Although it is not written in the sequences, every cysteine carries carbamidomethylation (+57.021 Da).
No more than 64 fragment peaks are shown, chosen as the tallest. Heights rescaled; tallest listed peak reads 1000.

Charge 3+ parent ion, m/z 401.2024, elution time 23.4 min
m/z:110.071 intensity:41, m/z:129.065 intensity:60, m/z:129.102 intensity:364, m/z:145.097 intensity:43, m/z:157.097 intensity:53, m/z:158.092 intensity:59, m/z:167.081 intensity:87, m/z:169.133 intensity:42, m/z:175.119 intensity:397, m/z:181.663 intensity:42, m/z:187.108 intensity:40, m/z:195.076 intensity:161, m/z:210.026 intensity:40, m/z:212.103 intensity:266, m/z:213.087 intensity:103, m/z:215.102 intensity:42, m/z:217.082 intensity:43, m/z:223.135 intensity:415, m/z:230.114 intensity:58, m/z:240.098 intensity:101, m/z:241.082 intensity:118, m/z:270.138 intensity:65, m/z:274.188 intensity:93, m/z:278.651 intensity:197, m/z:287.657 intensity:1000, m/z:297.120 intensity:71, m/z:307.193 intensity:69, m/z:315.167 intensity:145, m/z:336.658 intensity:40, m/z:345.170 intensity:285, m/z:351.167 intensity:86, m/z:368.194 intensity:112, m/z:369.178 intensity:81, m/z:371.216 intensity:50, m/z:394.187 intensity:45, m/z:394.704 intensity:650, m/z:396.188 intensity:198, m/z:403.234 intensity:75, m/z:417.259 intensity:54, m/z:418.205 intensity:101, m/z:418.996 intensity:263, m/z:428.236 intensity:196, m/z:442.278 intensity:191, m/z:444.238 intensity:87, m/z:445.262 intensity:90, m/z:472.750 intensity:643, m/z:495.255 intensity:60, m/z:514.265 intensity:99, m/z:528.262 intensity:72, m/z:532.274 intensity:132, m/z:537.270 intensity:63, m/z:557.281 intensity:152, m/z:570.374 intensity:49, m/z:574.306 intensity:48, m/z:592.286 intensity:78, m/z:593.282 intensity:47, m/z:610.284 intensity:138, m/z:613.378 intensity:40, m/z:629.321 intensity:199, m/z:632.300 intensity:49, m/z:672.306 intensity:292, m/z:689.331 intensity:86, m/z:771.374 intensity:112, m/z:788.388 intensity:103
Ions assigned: 175.119: y1; 445.262: y4; 223.135: y4 2+; 574.306: y5; 287.657: y5 2+; 689.331: y6; 345.170: y6 2+; 394.704: y7 2+; 444.238: y8 2+; 472.750: y9 2+; 537.270: y10 2+; 158.092: y1-NH3; 371.216: y3-NH3; 428.236: y4-NH3; 557.281: y5-NH3; 278.651: y5-H2O 2+; 672.306: y6-NH3; 336.658: y6-NH3 2+; 771.374: y7-NH3; 528.262: y10-H2O 2+; 240.098: b2-H2O; 241.082: b2-NH3; 297.120: b3-H2O; 396.188: b4-H2O; 495.255: b5-H2O; 610.284: b6-H2O; 230.114: a2; 129.102: int. GV-CO; 157.097: int. GV; 187.108: int. VD-CO; 215.102: int. VD
Sequence: QEGVVDEGGRR - 99%
Modifications: none
Monoisotopic mass: 1200.5847 Da
Share of listed intensity explained: 67%
Cleavages seen: 8 of 10
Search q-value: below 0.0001
Source protein: Homoserine dehydrogenase (hom, P9WPX1)
Position in protein: 387-397
Species: Mycobacterium tuberculosis

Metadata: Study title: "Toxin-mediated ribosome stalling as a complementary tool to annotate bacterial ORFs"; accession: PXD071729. Organism(s): Mycobacterium tuberculosis H37Rv. Enzyme: trypsin. Run on Orbitrap Eclipse.